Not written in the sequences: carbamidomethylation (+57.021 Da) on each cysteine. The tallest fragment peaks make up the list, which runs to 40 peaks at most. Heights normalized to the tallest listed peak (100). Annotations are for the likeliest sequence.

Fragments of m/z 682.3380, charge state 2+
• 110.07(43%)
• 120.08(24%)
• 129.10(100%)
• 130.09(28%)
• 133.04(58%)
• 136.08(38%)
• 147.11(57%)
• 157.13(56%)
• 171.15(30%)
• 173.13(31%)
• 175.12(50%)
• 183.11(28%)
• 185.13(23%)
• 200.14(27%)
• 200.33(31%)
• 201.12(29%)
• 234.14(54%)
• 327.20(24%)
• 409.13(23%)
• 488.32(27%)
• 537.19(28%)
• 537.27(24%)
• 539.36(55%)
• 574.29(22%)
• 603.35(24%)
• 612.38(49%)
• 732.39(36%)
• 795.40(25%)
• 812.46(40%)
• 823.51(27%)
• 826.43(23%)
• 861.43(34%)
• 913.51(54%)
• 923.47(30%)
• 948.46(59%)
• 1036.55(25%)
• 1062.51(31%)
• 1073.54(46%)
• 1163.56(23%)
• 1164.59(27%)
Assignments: y1 (175.12); y4 (488.32); y5 (603.35); y6 (732.39); y7 (861.43); y8 (948.46); y9 (1062.51); y10 (1163.56); b2 (201.12); b2-18 (183.11); a2 (173.13)
ID: LSTNSEEDVITR (99%)
Mods: none | Elemental formula: C55H94N16O24 | Calculated monoisotopic mass: 1362.6627 Da | Precursor error: -0.9 ppm | Bonds covered: 8 of 11 | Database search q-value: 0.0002 | Protein's organism: Tenebrio molitor | Neutral mass: 1362.661 Da

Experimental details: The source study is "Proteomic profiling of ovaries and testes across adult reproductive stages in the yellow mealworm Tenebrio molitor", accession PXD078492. The sample is from Tenebrio molitor. Gonad proteins digested to peptides; EASY-nLC 1200 with C18 trap and 15 cm analytical column, 120-min gradient, Q Exactive HF, data-dependent acquisition. Conditions of this sample: material: ovary; time: 1 days post-eclosion. The protease used was trypsin. Mass spectrometer: Q Exactive HF. Fragmentation method: HCD.